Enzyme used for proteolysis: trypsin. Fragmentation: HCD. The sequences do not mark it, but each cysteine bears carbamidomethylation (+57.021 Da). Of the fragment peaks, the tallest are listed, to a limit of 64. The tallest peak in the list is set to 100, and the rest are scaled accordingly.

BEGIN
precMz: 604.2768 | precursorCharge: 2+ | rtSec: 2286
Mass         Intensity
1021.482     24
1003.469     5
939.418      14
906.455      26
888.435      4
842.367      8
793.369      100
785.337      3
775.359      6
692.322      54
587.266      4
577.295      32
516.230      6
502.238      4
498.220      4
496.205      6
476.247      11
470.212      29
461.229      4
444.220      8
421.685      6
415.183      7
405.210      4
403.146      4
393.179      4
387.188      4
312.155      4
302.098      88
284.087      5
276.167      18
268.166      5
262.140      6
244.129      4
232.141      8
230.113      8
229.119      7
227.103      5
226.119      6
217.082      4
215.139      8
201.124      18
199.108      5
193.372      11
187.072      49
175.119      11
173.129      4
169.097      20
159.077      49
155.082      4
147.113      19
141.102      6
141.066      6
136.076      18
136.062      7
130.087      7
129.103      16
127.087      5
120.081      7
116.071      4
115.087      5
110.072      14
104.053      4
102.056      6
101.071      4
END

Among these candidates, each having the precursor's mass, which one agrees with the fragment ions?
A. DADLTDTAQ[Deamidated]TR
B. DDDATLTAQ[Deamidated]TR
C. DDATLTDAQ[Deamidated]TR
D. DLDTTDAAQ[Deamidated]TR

Option A: DADLTDTAQ[Deamidated]TR. The b and y ions that match come to 13 for A, 5 for B, 9 for C and 5 for D.

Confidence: high
Marked peaks: 793.369 = y7; 302.098 = b3; 692.322 = y6; 159.077 = a2; 187.072 = b2; 577.295 = y5; 906.455 = y8; 1021.482 = y9; 201.124 = int DL-28; 276.167 = y2; 175.119 = y1; 476.247 = y4; 215.139 = int LT; 415.183 = b4; 229.119 = int DL; 516.230 = b5; 775.359 = y7-18; 284.087 = b3-18; 1003.469 = y9-18; 217.082 = int TD; 888.435 = y8-18; 405.210 = y3; 387.188 = a4; 502.238 = y9-18^2+; 498.220 = b5-18; 785.337 = b8-18